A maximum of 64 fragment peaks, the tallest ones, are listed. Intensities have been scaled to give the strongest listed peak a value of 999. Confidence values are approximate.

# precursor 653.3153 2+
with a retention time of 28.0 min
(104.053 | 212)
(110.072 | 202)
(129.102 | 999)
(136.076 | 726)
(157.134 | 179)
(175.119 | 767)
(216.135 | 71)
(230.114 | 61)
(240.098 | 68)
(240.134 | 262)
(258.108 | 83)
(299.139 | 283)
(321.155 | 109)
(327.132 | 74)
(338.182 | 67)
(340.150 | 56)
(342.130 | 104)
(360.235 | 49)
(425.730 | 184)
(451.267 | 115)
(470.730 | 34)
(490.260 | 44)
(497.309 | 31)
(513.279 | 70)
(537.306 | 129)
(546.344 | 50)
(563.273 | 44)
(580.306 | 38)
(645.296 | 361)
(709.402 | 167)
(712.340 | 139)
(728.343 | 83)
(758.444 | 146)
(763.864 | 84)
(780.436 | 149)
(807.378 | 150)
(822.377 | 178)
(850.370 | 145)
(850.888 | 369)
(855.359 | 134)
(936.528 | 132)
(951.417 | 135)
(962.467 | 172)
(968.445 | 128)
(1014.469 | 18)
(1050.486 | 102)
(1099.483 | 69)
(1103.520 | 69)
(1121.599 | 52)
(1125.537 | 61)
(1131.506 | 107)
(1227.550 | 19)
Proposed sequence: YYERNELYR - very high
PTMs: none | Elemental formula: C59H84N16O18 | Cleavages seen: 6 of 8 | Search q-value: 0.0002 | Species: Mus musculus | Stretches of unproven order: R4-N5
Ion assignments:
(104.053 | 212) <?>
(110.072 | 202) <?>
(129.102 | 999) <?>
(136.076 | 726) <immonium Y>
(157.134 | 179) <?>
(175.119 | 767) <y1>
(216.135 | 71) <?>
(230.114 | 61) <?>
(240.098 | 68) <?>
(240.134 | 262) <?>
(258.108 | 83) <?>
(299.139 | 283) <a2>
(321.155 | 109) <y2-NH3>
(327.132 | 74) <b2>
(338.182 | 67) <y2>
(340.150 | 56) <?>
(342.130 | 104) <?>
(360.235 | 49) <?>
(425.730 | 184) <y6^2>
(451.267 | 115) <y3>
(470.730 | 34) <?>
(490.260 | 44) <?>
(497.309 | 31) <?>
(513.279 | 70) <int(RNEL)>
(537.306 | 129) <?>
(546.344 | 50) <?>
(563.273 | 44) <y4-NH3>
(580.306 | 38) <y4>
(645.296 | 361) <?>
(709.402 | 167) <?>
(712.340 | 139) <?>
(728.343 | 83) <?>
(758.444 | 146) <?>
(763.864 | 84) <?>
(780.436 | 149) <?>
(807.378 | 150) <?>
(822.377 | 178) <?>
(850.370 | 145) <?>
(850.888 | 369) <?>
(855.359 | 134) <b6>
(936.528 | 132) <?>
(951.417 | 135) <b7-NH3>
(962.467 | 172) <y7-NH3>
(968.445 | 128) <b7>
(1014.469 | 18) <?>
(1050.486 | 102) <?>
(1099.483 | 69) <?>
(1103.520 | 69) <a8>
(1121.599 | 52) <?>
(1125.537 | 61) <y8-NH3>
(1131.506 | 107) <b8>
(1227.550 | 19) <?>

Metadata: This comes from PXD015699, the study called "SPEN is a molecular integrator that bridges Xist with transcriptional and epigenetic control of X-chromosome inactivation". The sample analysed here came from Mus musculus. Experimental condition: material: nuclear extract; extract: GFP-trap immunoprecipitate. Peptides were produced with trypsin as the protease. The measurements used Q Exactive HF-X as the mass spectrometer and HCD for fragmentation.